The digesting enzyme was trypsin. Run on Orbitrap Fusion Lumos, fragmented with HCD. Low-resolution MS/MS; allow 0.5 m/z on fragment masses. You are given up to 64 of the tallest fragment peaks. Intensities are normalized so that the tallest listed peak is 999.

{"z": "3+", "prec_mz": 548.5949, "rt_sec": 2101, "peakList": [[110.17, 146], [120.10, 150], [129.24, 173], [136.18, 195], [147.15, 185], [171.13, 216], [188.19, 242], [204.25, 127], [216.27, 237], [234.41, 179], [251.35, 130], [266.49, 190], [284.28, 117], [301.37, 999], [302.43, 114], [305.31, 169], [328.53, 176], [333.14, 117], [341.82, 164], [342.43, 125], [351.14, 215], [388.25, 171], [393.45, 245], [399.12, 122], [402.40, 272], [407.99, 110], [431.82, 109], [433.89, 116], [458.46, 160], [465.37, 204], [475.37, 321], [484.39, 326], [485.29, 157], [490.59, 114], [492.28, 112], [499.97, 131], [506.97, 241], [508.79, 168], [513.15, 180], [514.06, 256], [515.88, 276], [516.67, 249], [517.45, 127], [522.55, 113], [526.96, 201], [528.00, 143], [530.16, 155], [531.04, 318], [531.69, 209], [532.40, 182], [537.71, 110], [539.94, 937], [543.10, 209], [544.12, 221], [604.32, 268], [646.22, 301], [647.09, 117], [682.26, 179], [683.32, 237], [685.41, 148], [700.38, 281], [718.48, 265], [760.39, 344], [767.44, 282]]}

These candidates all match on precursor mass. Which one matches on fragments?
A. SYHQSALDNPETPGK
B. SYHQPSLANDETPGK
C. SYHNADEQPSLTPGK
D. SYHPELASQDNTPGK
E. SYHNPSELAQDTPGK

B

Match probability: 99%
What each peak is: y1+ at 147.15 | y2+ at 204.25 | y3+ at 301.37 | y4+ at 402.40 | y5+ at 531.04 | y6+ at 646.22 | y7+ at 760.39 | b3+ at 388.25 | b6+ at 700.38 | b9++ at 499.97 | immonium H at 110.17 | immonium Y at 136.18 | y6+ isotope at 647.09